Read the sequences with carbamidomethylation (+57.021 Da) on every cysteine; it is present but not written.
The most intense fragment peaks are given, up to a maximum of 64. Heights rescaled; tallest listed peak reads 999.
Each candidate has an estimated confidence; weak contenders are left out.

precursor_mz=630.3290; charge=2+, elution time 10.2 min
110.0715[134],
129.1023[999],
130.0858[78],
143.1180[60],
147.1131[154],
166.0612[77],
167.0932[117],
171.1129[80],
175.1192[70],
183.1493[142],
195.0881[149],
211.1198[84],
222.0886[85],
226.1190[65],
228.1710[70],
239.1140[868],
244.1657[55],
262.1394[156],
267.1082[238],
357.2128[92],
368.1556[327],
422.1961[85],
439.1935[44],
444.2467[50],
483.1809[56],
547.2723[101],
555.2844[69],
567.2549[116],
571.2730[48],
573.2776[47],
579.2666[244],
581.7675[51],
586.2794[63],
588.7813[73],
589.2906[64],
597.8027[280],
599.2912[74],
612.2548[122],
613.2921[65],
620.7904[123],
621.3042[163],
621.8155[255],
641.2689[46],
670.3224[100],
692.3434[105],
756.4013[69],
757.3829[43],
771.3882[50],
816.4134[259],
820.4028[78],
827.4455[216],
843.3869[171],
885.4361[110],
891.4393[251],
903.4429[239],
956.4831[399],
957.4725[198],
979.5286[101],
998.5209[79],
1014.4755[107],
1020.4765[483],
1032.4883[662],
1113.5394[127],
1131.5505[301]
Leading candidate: KVESPETNIDK - 99%
Modified residues: none
Mass error: +2.3 ppm
Intensity explained: 36%
Bonds covered: 8 of 10
Protein's organism: Mus musculus
Residues the ladder does not order: P5-T7
Explained peaks:
  129.1023 y1-H2O
  130.0858 y1-NH3
  147.1131 y1
  228.1710 b2
  262.1394 y2
  357.2128 b3
  444.2467 b4
  621.8155 precursor-NH3++
  771.3882 b7
  816.4134 y7
  885.4361 b8
  903.4429 y8
  998.5209 b9
  1014.4755 y9-H2O
  1032.4883 y9
  1113.5394 b10
  1131.5505 y10
Likely interfering peptide: THEAQIQEM(ox)R, charge 2, m/z 629.80; its peaks: y1 175.1192, b2 239.1140, b3 368.1556, b4 439.1935, b5 567.2549, y5 692.3434, y6 820.4028, y7 891.4393, y8 1020.4765

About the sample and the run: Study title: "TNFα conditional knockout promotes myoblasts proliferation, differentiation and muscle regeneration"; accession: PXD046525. The sample material stems from Mus musculus. Sample details: material: primary myoblasts; genotype: floxed control (Tnf flox); time: 2 days differentiation; extract: nuclear protein fraction. The protease used was trypsin. Note that the data were acquired on Orbitrap Exploris 480 with HCD fragmentation.